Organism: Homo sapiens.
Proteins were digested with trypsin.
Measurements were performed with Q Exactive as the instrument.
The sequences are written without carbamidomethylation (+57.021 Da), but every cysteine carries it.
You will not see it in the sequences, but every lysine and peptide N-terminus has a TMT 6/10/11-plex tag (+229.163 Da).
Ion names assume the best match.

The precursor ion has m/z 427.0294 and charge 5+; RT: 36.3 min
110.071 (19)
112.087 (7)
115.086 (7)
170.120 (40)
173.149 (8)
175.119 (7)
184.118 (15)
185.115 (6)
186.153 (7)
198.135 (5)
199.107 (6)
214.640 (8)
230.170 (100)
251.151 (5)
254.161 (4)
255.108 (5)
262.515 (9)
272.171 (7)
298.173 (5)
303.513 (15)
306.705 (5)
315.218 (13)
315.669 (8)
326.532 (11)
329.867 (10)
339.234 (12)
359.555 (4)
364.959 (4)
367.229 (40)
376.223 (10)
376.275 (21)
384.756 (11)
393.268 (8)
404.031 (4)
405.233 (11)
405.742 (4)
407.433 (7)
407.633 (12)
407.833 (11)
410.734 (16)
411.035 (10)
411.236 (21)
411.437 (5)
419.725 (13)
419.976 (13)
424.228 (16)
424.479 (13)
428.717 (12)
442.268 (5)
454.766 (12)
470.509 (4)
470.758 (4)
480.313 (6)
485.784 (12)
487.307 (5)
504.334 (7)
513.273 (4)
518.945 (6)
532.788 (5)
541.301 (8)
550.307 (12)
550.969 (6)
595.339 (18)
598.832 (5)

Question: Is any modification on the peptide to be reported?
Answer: Yes: phosphorylation on S5.

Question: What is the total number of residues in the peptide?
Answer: 13 residues long.

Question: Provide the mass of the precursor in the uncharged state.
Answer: In daltons, 2130.111, from (m/z − 1.00728) × 5.

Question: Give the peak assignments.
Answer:
110.071 → Imm-H
112.087 → Imm-R-NH3
184.118 → b1(2+)
230.170 → whole tag
251.151 → b4(3+)
262.515 → y4(3+)
298.173 → b3(2+)
306.705 → y3-NH3(2+)
315.218 → y3(2+)
329.867 → y6(3+)
339.234 → a1
367.229 → b1
376.223 → b4(2+)
376.275 → y1
384.756 → y4-NH3(2+)
393.268 → y4(2+)
405.233 → y8(3+)
407.433 → precursor-H3PO4(5+)
407.633 → precursor-H3PO4(5+) iso1
407.833 → precursor-H3PO4(5+) iso2
410.734 → b5-H3PO4(2+)
442.268 → y5-NH3(2+)
480.313 → b2
485.784 → y6-NH3(2+)
550.307 → y7-NH3(2+)
595.339 → b3
598.832 → y8-NH3(2+)

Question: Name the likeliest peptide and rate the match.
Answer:
  HLDRS[Phospho]PESDRPRK: 0.85
  HLDRSPES[Phospho]DRPRK: 0.15
The fragments leave the site open.

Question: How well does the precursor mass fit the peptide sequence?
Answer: Expected m/z 427.0293; deviation +0.2 ppm.

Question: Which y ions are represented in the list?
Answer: y1, y3, y4, y6 and y8.